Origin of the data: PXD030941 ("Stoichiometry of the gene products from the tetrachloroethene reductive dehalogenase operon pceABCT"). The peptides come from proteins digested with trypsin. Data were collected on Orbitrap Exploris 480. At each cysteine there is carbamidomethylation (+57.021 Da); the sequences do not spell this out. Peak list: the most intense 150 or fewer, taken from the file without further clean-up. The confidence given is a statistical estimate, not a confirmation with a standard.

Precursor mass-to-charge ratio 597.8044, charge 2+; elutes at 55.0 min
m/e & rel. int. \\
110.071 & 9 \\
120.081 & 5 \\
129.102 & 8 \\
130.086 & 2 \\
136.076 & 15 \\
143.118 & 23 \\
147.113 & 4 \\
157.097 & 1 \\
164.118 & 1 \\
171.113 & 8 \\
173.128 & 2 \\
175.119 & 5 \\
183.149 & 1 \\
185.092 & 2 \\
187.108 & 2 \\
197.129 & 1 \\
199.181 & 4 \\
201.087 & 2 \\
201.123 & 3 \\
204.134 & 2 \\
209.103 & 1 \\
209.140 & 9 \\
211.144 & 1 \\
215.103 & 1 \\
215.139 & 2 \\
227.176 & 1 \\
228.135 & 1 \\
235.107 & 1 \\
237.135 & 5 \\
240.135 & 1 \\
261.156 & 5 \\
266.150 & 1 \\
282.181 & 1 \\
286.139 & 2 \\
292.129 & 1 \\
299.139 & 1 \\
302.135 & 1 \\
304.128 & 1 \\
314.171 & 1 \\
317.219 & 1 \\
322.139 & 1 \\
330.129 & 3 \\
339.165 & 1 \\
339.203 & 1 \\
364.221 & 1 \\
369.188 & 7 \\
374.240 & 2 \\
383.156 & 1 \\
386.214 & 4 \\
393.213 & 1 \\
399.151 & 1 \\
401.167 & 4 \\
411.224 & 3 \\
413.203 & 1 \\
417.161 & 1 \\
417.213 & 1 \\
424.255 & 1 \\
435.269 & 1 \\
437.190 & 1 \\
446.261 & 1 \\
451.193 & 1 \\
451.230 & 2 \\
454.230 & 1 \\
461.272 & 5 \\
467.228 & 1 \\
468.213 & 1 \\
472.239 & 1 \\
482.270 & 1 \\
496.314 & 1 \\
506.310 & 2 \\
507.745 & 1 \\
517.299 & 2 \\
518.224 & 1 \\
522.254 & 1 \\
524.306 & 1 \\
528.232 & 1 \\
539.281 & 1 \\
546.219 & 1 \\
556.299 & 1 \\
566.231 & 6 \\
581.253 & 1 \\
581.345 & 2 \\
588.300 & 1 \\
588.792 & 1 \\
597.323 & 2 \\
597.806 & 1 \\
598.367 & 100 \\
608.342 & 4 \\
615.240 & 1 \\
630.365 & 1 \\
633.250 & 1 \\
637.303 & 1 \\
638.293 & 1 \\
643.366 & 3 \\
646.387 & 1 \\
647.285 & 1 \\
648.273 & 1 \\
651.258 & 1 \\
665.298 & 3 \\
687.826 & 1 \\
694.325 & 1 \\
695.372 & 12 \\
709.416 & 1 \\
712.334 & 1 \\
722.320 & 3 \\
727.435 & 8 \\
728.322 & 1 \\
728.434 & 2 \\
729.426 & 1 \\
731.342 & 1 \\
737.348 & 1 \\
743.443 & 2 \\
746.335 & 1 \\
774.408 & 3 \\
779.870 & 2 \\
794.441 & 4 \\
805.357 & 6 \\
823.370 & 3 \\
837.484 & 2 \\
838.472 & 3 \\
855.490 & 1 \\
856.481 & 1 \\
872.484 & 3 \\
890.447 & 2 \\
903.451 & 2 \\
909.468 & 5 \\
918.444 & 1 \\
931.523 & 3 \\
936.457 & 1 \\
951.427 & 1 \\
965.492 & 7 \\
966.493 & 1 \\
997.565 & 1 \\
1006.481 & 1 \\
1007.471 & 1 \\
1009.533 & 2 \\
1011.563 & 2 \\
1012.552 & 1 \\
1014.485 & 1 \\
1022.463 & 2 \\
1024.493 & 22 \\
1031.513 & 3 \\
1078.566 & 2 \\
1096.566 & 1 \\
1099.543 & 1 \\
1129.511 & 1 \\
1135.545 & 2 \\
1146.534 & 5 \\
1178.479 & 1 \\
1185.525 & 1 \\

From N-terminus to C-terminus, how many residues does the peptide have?
Length: 11 residues.

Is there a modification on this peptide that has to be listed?
No, none to report.

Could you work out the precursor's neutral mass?
1193.594 Da = 2 × (m/z − 1.00728).

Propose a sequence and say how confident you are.
AVDDVSFSINK
Certainty: 99%
Alternative assignments: none in contention

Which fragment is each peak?
mz,ion
120.081,Imm-F
129.102,y1-H2O
130.086,y1-NH3
143.118,a2
147.113,y1
171.113,b2
261.156,y2
286.139,b3
302.135,internal DVS
304.128,internal SFS-H2O
322.139,internal SFS
330.129,internal VDD
374.240,y3
383.156,b4-H2O
401.167,b4
417.161,internal DDVS
461.272,y4
588.792,prec-H2O²⁺
597.806,prec²⁺
608.342,y5
695.372,y6
794.441,y7
909.468,y8
1006.481,y9-H2O
1007.471,y9-NH3
1024.493,y9

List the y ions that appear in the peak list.
y1, y2, y3, y4, y5, y6, y7, y8 and y9.

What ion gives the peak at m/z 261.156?
Peak m/z 261.156 -> y2: the last 2 residues (NK), charge 1+.